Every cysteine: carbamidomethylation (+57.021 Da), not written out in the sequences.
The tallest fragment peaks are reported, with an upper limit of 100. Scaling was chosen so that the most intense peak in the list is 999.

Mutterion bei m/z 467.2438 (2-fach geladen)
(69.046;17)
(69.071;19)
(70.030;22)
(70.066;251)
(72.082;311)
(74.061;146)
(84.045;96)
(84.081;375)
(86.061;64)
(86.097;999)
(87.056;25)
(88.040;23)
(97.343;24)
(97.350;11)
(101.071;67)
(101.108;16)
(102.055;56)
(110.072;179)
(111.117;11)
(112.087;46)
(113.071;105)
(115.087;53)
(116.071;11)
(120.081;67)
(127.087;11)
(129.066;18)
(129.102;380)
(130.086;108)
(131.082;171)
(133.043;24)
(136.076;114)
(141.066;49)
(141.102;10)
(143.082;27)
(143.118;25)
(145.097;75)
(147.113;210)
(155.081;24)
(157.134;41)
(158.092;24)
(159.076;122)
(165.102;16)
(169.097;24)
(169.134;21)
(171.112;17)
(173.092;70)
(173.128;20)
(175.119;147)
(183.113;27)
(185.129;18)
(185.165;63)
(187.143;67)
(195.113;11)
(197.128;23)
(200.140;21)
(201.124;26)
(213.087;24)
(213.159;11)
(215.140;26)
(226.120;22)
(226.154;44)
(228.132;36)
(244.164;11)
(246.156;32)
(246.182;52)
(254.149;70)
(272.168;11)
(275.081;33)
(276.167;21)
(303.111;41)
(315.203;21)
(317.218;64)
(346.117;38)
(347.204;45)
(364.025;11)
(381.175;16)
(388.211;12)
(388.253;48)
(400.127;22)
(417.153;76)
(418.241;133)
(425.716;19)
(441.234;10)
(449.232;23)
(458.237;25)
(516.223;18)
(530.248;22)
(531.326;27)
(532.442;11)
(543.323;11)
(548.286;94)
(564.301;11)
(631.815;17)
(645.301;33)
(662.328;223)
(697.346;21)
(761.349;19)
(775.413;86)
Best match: GTLNCAAVK (0.99)
Modifications: only the fixed ones | Molecular formula: C38H68N12O13S | Monoisotopic mass: 932.4750 Da | Explained intensity: 63% | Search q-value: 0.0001 | Order not fixed by the main ion series: G1-T2
Fragment assignments:
m/z 86.097: imm L/I
m/z 129.102: y1-H2O
m/z 84.081: imm K-NH3
m/z 72.082: imm V
m/z 662.328: y6
m/z 147.113: y1
m/z 131.082: a2
m/z 74.061: imm T
m/z 159.076: b2
m/z 130.086: y1-NH3
m/z 548.286: y5
m/z 775.413: y7
m/z 417.153: NCAA internal
m/z 254.149: b3-H2O
m/z 187.143: TL-CO internal
m/z 317.218: y3
m/z 115.087: AA-CO internal
m/z 246.182: y2
m/z 141.066: b2-H2O
m/z 388.253: y4
m/z 303.111: CAA internal
m/z 346.117: NCA internal
m/z 228.132: LN internal
m/z 645.301: y6-NH3
m/z 275.081: NC internal
m/z 143.082: AA internal
m/z 215.140: TL internal
m/z 143.118: AV-CO internal
m/z 458.237: parent-H2O++
m/z 87.056: imm N
m/z 133.043: imm C(cam)
m/z 197.128: TL-H2O internal
m/z 200.140: LN-CO internal
m/z 171.112: AV internal
m/z 101.108: imm K
m/z 388.211: y7++
m/z 244.164: a3

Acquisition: The sample was obtained from Moorella thermoacetica ATCC 39073. Recorded for this sample: strain: ATCC 39073; material: spores; treatment: sporulation at 55 °C; medium: meat liver agar; extract: total spore protein extract. The protein sample was treated with trypsin for digestion. Fragmentation: HCD; instrument: Exactive Plus.